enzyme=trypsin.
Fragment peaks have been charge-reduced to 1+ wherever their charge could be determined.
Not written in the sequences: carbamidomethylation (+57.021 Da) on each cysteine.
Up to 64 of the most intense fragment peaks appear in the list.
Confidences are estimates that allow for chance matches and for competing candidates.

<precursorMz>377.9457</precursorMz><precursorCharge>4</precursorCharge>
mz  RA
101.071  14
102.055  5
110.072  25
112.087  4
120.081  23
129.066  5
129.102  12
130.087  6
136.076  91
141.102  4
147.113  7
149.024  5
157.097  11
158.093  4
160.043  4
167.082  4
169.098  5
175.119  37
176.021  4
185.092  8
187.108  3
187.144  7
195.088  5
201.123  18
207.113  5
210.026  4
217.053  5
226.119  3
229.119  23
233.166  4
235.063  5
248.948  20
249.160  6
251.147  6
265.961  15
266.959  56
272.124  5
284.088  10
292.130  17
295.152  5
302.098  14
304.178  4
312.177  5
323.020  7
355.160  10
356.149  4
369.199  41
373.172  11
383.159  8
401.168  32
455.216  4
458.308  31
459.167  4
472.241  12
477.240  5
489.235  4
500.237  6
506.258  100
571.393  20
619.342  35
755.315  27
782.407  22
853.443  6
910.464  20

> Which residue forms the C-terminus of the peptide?
Arginine, symbol R.

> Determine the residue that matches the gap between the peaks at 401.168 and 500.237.
Difference 99.069, in line with valine (V) (residue mass 99.068).

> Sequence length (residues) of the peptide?
14 residues long.

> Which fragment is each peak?
m/z 175.119: y1
m/z 312.177: y2
m/z 369.199: y3
m/z 506.258: y4
m/z 619.342: y5
m/z 782.407: y6
m/z 853.443: y7
m/z 910.464: y8
m/z 229.119: b2
m/z 401.168: b4
m/z 500.237: b5
m/z 158.093: y1-NH3
m/z 295.152: y2-NH3
m/z 489.235: y4-NH3
m/z 383.159: b4-H2O
m/z 201.123: a2
m/z 373.172: a4
m/z 472.241: a5
m/z 101.071: internal GA-CO
m/z 129.066: internal GA
m/z 129.102: internal VG-CO
m/z 157.097: internal VG
m/z 195.088: internal HG
m/z 272.124: internal GDV
m/z 284.088: internal EGD-H2O
m/z 292.130: internal GAY
m/z 302.098: internal EGD
m/z 102.055: E immonium
m/z 110.072: H immonium
m/z 112.087: R-NH3 immonium
m/z 136.076: Y immonium

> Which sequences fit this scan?
VEGDVVGAYLHGHR
Match probability: 0.99